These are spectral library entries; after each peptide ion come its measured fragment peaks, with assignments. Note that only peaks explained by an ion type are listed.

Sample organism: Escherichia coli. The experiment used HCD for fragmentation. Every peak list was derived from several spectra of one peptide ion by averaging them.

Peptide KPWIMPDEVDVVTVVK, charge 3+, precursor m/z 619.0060
(342.133,27%) [int(PDE)]
(446.301,28%) [y4]
(525.327,21%) [b4]
(545.371,41%) [y5]
(644.440,29%) [y6]
(656.363,64%) [b5]
(759.466,100%) [y7]
(858.544,20%) [y8]
(868.442,28%) [b7]
(997.488,68%) [b8]
(1211.589,15%) [b10]
Chance of being right: 99%

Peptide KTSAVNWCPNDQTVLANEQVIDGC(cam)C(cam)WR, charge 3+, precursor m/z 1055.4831
(101.071,24%) [immonium Q]
(175.119,34%) [y1]
(327.129,32%) [int(PND)]
(372.151,12%) [int(NEQ)]
(455.187,23%) [int(PNDQ)]
(459.290,11%) [a5]
(487.287,19%) [b5]
(504.203,11%) [y3-NH3]
(681.257,17%) [y4]
(714.320,12%) [b13-H2O²⁺]
(738.279,100%) [y5]
(787.408,16%) [b7]
(853.306,44%) [y6]
(890.416,26%) [b8]
(966.390,53%) [y7]
(1065.459,22%) [y8]
(1193.511,16%) [y9]
(1436.603,17%) [y11]
(1507.628,12%) [y12]
Chance of being right: 99%

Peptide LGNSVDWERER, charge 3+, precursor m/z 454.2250
(102.055,4%) [immonium E]
(112.087,5%) [immonium R-NH3]
(143.118,12%) [a2]
(158.092,4%) [y1-NH3]
(159.092,4%) [immonium W]
(159.113,5%) [int(SV-CO)]
(171.113,15%) [b2]
(172.072,5%) [int(GN)]
(174.087,2%) [int(NS-CO)]
(175.119,25%) [y1]
(187.108,3%) [int(SV)]
(202.082,4%) [int(NS)]
(230.635,4%) [y3²⁺]
(241.093,4%) [int(GNS-H2O)]
(259.104,5%) [int(GNS)]
(304.162,3%) [y2]
(388.196,54%) [y5²⁺]
(443.237,3%) [y3-NH3]
(445.709,8%) [y6²⁺]
(460.263,4%) [y3]
(495.243,8%) [y7²⁺]
(529.755,2%) [y8-H2O²⁺]
(538.760,19%) [y8²⁺]
(572.278,5%) [y4-NH3]
(586.776,2%) [y9-H2O²⁺]
(587.268,9%) [y9-NH3²⁺]
(595.781,33%) [y9²⁺]
(615.286,5%) [y10-H2O²⁺]
(615.779,22%) [y10-NH3²⁺]
(624.292,100%) [y10²⁺]
(758.357,6%) [y5-NH3]
(775.383,3%) [y5]
(873.385,12%) [y6-NH3]
(890.410,2%) [y6]
(972.453,2%) [y7-NH3]
Chance of being right: 99%